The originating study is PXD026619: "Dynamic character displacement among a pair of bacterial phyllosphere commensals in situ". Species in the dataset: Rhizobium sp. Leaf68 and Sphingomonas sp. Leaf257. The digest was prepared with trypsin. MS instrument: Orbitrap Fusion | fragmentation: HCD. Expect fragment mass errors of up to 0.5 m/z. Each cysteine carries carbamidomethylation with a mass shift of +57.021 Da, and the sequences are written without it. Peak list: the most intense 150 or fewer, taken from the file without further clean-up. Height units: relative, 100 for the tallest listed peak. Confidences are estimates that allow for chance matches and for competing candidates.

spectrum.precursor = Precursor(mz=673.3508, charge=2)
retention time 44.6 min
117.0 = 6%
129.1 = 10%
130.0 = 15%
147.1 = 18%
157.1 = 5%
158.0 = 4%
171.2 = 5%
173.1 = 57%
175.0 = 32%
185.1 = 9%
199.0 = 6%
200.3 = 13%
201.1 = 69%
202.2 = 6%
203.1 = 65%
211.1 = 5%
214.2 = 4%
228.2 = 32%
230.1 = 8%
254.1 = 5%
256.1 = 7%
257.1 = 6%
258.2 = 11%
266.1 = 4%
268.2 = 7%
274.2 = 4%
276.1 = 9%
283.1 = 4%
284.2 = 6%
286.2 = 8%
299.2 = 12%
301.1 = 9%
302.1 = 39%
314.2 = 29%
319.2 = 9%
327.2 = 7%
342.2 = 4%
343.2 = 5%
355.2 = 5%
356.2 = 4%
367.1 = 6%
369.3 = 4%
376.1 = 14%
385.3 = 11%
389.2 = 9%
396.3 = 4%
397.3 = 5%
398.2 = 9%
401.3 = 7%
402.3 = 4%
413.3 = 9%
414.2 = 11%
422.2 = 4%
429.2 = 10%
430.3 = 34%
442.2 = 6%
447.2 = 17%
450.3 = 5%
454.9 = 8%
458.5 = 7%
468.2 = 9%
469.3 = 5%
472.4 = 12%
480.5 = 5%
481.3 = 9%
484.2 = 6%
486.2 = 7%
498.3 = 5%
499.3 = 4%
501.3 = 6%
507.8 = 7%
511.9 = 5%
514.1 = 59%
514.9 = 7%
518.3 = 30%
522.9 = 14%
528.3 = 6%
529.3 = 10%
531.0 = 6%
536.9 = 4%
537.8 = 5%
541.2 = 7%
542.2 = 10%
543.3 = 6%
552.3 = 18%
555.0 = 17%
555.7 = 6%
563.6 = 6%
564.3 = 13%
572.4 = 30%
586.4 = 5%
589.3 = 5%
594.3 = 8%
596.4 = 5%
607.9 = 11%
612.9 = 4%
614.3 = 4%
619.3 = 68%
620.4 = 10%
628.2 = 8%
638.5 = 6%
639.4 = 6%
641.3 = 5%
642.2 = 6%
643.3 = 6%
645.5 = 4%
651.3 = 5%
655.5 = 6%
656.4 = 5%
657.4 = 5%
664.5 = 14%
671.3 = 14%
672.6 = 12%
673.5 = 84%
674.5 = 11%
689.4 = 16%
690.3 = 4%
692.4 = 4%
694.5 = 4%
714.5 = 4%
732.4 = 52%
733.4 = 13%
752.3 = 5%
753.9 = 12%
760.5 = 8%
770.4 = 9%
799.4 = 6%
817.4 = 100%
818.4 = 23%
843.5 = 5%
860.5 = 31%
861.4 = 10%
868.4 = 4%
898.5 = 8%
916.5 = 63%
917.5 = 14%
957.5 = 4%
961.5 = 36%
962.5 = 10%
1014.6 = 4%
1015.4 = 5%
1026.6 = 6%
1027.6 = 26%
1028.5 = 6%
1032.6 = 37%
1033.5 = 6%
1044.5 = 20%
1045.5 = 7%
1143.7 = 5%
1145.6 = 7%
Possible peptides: {"MAVQVGAHYLEK": "very strong"}
Modifications: none | Molecular formula: C60H96N16O17S | Precursor error: +0.8 ppm | Cleavages seen: 11 of 11 | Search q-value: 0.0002
Fragment matches:
* 129.1 = y1-18
* 130.0 = y1-17
* 147.1 = y1
* 175.0 = a2
* 185.1 = b2-18
* 203.1 = b2
* 258.2 = y2-18
* 274.2 = a3
* 276.1 = y2
* 284.2 = b3-18
* 302.1 = b3
* 389.2 = y3
* 430.3 = b4
* 501.3 = a5
* 522.9 = y9^2
* 529.3 = b5
* 552.3 = y4
* 572.4 = y10^2
* 586.4 = b6
* 607.9 = y11^2
* 657.4 = b7
* 664.5 = precursor-18^2
* 689.4 = y5
* 690.3 = y5 13C
* 760.5 = y6
* 799.4 = y7-18
* 817.4 = y7
* 818.4 = y7 13C
* 898.5 = y8-18
* 916.5 = y8
* 917.5 = y8 13C
* 957.5 = b9
* 1026.6 = y9-18
* 1027.6 = y9-17
* 1028.5 = y9-17 13C
* 1044.5 = y9
* 1045.5 = y9 13C
* 1143.7 = y10